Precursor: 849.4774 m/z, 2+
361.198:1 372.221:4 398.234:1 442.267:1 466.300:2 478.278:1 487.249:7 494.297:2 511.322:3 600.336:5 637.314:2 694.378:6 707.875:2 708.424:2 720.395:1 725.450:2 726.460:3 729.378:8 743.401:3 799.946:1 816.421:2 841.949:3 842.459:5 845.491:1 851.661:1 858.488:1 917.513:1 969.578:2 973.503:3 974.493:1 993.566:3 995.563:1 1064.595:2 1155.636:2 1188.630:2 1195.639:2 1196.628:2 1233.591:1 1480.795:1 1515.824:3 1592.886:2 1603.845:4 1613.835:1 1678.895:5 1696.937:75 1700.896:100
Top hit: VLANIK(+86.04)MLEIDPQK
Posterior probability: 90%
Chemical formula: C76H132N18O23S | Precursor error: -1.8 ppm | Bonds covered: 11 of 13 | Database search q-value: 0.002 | Species: Mus musculus | Measured neutral mass: 1696.940 Da | Termini: one end was not made by the enzyme | Order not shown by the fragments: P12-K14
What each peak is: 372.221 -> y3 | 398.234 -> b4 | 487.249 -> y4 | 494.297 -> b5-NH3 | 511.322 -> b5 | 600.336 -> y5 | 707.875 -> y11++ | 708.424 -> b6-NH3 | 725.450 -> b6 | 729.378 -> y6 | 743.401 -> y12++ | 799.946 -> y13++ | 842.459 -> y7 | 969.578 -> b8 | 973.503 -> y8

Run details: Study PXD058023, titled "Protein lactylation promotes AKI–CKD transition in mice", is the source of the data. Sample organism: Mus musculus. Experimental condition: material: kidney. Enzyme used for proteolysis: trypsin. Instrument used: timsTOF Pro. Fragment m/z values are singly charged equivalents where a charge could be assigned, and as recorded otherwise.